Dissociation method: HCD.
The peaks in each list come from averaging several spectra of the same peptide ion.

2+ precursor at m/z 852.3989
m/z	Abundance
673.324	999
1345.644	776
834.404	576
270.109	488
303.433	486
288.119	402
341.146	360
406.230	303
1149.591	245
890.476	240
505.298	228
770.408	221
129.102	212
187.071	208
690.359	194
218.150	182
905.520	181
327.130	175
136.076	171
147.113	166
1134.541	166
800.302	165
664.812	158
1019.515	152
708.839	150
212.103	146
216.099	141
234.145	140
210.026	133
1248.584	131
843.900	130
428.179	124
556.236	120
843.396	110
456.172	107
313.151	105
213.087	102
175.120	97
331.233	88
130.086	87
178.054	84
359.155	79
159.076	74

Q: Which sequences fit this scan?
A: GETAPNDESINNMLAK
P(correct): 99%
Other contenders: nothing close

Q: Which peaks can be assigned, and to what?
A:
129.102 y1-H2O
130.086 y1-NH3
147.113 y1
159.076 a2
187.071 b2
212.103 internal-PN
218.150 y2
270.109 b3-H2O
288.119 b3
327.130 internal-PND
331.233 y3
341.146 b4-H2O
359.155 b4
456.172 internal-PNDE
664.812 y12-NH3²⁺
673.324 y12²⁺
690.359 y6
708.839 y13²⁺
843.396 prec-H2O²⁺
843.900 prec-H2O²⁺ M+1
890.476 y8
1019.515 y9
1134.541 y10
1248.584 y11
1345.644 y12

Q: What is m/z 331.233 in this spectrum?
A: What appears at m/z 331.233 is y3, namely the last 3 residues (LAK), charge 1+.

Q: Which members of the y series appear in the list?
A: y1, y2, y3, y6, y8, y9, y10, y11, y12 and y13.